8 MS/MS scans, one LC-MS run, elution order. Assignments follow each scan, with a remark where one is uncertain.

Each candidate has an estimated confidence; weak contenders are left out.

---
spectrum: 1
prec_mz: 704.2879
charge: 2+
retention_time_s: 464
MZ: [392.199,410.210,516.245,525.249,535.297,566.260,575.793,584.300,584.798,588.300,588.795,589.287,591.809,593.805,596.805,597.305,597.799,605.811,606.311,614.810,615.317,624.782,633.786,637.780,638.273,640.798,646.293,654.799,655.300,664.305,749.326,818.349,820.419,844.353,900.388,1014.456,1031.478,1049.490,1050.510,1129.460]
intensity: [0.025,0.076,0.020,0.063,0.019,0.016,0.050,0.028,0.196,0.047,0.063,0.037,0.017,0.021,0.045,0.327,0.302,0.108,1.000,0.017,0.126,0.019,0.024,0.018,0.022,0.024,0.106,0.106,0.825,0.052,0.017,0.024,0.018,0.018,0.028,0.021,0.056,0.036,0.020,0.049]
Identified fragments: y_3+ +NDR(+6) 410.210, y_6+ +HSD 749.326, y_3-H2O+ 392.199, y_7-H3PO4+ 818.349, b_7-H3PO4+ 900.388, b_9-H3PO4+ 1129.460, precursor-H3PO4++ 655.300
Best hit: R(+6)S(ph)R(+6)S(ph)HSDNDR(+6) (0.80) or R(+6)S(ph)R(+6)SHS(ph)DNDR(+6) (0.10)
The doubt is over which residue is modified.
Measured neutral mass: 1406.561 Da

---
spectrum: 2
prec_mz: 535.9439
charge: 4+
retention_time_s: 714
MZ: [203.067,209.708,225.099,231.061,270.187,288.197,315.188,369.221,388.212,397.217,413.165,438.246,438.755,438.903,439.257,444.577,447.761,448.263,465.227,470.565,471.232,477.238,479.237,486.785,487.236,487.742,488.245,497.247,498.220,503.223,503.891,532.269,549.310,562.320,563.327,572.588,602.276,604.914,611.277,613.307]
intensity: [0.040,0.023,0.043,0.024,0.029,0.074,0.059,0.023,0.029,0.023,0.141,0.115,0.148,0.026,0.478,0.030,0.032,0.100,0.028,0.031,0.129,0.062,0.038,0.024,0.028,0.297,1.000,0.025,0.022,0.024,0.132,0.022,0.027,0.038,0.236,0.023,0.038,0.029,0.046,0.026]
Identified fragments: y_2+ +HK(+4) 288.197, y_4+ +ED 532.269, y_6++ +EK(+4) 397.217, b_2+ +DD 231.061, y_2-H2O+ 270.187, y_6-H2O++ 388.212, y_10-H3PO4++ 611.277, a_2+ 203.067
Best hit: DDS(ph)HSAEDS(ph)EDEK(+4)EDHK(+4) (0.20) or DDSHS(ph)AEDS(ph)EDEK(+4)EDHK(+4) (0.20)
The doubt is over which residue is modified.
Measured neutral mass: 2139.746 Da

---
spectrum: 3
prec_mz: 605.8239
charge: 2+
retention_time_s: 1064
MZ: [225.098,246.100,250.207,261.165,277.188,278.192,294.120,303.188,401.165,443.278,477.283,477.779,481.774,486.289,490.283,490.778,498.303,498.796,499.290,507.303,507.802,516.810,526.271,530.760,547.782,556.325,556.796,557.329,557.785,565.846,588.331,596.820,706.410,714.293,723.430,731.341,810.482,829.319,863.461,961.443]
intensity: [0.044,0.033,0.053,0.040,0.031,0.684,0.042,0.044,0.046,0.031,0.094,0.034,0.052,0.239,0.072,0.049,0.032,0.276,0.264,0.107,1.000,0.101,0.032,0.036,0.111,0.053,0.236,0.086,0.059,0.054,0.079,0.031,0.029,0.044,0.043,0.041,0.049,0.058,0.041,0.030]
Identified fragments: y_2+ +VK(+4) 250.207, y_7+ 810.482, b_3+ +AR(+6)S(ph) 401.165, b_6+ +PTD 714.293, b_7+ +D 829.319, b_8+ +K(+4) 961.443, b_9++ +V 530.760, b_3-H3PO4+ 303.188, b_7-H3PO4+ 731.341, b_8-H3PO4+ 863.461, b_9-H3PO4++ 481.774, precursor-H2O++ 596.820
Best hit: AR(+6)S(ph)PTDDK(+4)VK(+4) (0.85)
Chemical formula: C40[13C]6H74[2H]8N15O20P
Measured neutral mass: 1209.633 Da

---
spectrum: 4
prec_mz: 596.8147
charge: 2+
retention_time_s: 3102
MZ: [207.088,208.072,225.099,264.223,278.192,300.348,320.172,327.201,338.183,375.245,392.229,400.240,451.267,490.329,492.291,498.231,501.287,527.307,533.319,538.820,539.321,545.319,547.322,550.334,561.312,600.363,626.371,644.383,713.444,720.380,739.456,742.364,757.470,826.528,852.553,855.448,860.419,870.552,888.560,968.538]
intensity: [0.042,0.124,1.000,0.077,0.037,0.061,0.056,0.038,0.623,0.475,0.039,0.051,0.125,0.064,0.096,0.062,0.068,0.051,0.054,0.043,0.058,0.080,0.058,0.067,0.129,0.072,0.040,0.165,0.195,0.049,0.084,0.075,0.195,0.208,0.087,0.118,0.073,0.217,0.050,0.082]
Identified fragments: y_2+ +PR(+6) 278.192, y_3+ +P 375.245, y_6+ +VTS(ph) 742.364, y_7+ +I 855.448, y_8+ +L 968.538, b_2+ +SH 225.099, b_3+ +L 338.183, b_4+ +I 451.267, b_5+ +V 550.334, y_5-H3PO4+ 545.319, y_6-H3PO4+ 644.383, y_7-H3PO4+ 757.470, y_8-H3PO4+ 870.552, b_2-H2O+ 207.088, b_3-H2O+ 320.172
Best hit: SHLIVTS(ph)PPR(+6) (0.90) or SHLIVT(ph)SPPR(+6) (0.05)
The doubt is over which residue is modified.
Chemical formula: C43[13C]6H84N15O17P
Measured neutral mass: 1191.615 Da

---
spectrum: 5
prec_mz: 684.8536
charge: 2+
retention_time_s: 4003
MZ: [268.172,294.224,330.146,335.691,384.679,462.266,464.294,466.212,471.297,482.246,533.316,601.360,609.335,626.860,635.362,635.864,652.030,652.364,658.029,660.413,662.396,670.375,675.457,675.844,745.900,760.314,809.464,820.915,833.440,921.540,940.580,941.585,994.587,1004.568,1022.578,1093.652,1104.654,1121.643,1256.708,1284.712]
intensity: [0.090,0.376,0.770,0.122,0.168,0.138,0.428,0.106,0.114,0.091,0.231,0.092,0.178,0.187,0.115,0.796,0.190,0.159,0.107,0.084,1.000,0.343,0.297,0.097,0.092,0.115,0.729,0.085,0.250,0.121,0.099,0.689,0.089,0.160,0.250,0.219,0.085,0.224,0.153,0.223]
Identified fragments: y_2+ +LR(+6) 294.224, y_6+ 662.396, y_7+ +F 809.464, y_8+ +K(+4) 941.585, y_8++ 471.297, y_9+ +Y 1104.654, y_10++ +P 601.360, b_3-H3PO4+ 330.146, b_4-H3PO4+ 462.266, b_5-H3PO4+ 609.335, precursor-H3PO4++ 635.864, precursor-H2O++ 675.844
Best hit: S(ph)PYK(+4)FPSSPLR(+6) (0.99)
Chemical formula: C54[13C]6H88[2H]4N15O19P
Measured neutral mass: 1367.693 Da

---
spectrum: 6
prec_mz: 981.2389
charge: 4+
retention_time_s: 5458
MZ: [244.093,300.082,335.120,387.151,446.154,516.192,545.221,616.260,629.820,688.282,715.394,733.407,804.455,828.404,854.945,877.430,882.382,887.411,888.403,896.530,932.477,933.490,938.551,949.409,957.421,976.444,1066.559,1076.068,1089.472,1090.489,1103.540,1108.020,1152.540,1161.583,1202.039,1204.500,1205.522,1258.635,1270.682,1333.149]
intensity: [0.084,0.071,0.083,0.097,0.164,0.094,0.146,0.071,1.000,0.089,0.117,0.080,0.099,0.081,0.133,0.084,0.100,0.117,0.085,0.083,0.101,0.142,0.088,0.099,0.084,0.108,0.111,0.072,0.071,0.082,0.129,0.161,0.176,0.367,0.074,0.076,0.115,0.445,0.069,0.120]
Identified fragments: y_6+ 733.407, y_7+ +A 804.455, y_8+ +E 933.490, y_10+ +PM 1161.583, y_11+ +P 1258.635, y_11++ 629.820, y_16++ 887.411, y_21++ 1108.020, y_6-H2O+ 715.394, b_20-NH3++ 1066.559, int. PSSD 387.151, int. PSSDE 516.192
Best hit: NS(ph)PVTK(+4)TPPR(+6)DLPTIPGVTSPSSDEPPMEASQSHLR(+6) (0.40) or NSPVTK(+4)T(ph)PPR(+6)DLPTIPGVTSPSSDEPPMEASQSHLR(+6) (0.10)
The doubt is over which residue is modified.
Measured neutral mass: 3920.926 Da

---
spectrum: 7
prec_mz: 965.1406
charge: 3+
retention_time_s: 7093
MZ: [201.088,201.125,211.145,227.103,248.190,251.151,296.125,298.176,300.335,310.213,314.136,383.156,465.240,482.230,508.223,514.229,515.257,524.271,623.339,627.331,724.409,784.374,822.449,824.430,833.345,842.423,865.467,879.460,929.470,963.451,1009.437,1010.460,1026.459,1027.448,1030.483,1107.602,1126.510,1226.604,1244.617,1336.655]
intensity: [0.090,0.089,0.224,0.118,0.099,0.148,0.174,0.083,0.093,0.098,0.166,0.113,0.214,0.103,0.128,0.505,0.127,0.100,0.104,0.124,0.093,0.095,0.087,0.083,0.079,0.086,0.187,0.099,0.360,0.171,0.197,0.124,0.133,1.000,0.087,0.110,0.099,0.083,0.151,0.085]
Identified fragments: y_7+ 833.345, y_9+ +PP 1027.448, y_9++ 514.229, y_10+ +V 1126.510, y_12+ +PI 1336.655, b_2+ +EA 201.088, b_6+ 627.331, b_8+ +QS 842.423, b_10+ +MG 1030.483, b_12+ +LT 1244.617, y_9-H3PO4+ 929.470, y_9-CH4SO+ 963.451, y_9-H2O+ 1009.437, y_9-H3PO4++ 465.240, y_9-CH4SO++ 482.230, b_4-H2O+ 383.156, b_8-H2O+ 824.430, b_12-H2O+ 1226.604, int. PI 211.145, int. PE 227.103, int. PES-H2O 296.125, int. SPI 298.176, int. PIV 310.213, int. PES 314.136, int. PESPI 524.271, int. PESPIV 623.339
Best hit: EAEALLQSMGLTPESPIVPPPM(ox)S(ph)PSSK(+4) (0.50) or EAEALLQSMGLTPESPIVPPPM(ox)SPSS(ph)K(+4) (0.20) or EAEALLQSMGLTPESPIVPPPM(ox)SPS(ph)SK(+4) (0.20)
The doubt is over which residue is modified.
Measured neutral mass: 2892.400 Da

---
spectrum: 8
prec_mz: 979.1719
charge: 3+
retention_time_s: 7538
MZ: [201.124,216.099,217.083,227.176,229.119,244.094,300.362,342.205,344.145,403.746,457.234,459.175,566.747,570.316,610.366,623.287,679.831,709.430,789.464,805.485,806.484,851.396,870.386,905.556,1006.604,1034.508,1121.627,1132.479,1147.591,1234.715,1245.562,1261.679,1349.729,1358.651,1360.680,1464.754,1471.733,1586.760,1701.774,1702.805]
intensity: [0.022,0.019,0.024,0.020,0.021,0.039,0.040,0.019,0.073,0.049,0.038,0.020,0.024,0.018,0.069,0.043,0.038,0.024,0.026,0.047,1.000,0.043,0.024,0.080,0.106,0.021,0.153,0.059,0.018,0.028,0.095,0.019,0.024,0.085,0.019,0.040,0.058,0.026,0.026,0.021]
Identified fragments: y_5+ 610.366, y_6+ +V 709.430, y_7+ +P 806.484, y_7++ 403.746, y_8+ +V 905.556, y_9+ +T 1006.604, y_10+ +D 1121.627, y_11+ +L 1234.715, y_12+ +D 1349.729, y_13+ +D 1464.754, b_2+ +NE 244.094, b_7+ 870.386, b_9+ +FD 1132.479, b_9++ 566.747, b_10+ +I 1245.562, b_10++ 623.287, b_11+ +L 1358.651, b_11++ 679.831, b_12+ +L 1471.733, b_13+ +D 1586.760, b_14+ +D 1701.774, b_14++ 851.396, y_7-NH3+ 789.464, b_9-H3PO4+ 1034.508, b_10-H3PO4+ 1147.591, a_2+ 216.099, int. TV 201.124, int. ES 217.083, int. IL 227.176, int. DI 229.119, int. DIL 342.205, int. LDD 344.145, int. LLDD 457.234, int. DDLD 459.175
Best hit: NESS(ph)PIR(+6)FDILLDDLDTVPVSTLQR(+6) (0.75) or NES(ph)SPIR(+6)FDILLDDLDTVPVSTLQR(+6) (0.25)
The doubt is over which residue is modified.
Measured neutral mass: 2934.494 Da

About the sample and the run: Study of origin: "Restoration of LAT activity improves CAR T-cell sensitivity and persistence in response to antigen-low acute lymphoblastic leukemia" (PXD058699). organism=Homo sapiens. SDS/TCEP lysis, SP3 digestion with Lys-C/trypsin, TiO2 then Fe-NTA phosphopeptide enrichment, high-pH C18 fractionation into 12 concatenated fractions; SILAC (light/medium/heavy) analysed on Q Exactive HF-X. The sample: strain: Jurkat (CD22BBz CAR clone) co-incubated with NALM6; material: cells; time: 15 min co-incubation; extract: phosphopeptides (TiO2 and Fe-NTA enrichment); fraction: high pH fraction 11. The proteins had been digested by trypsin. Acquisition: HCD on Q Exactive HF-X.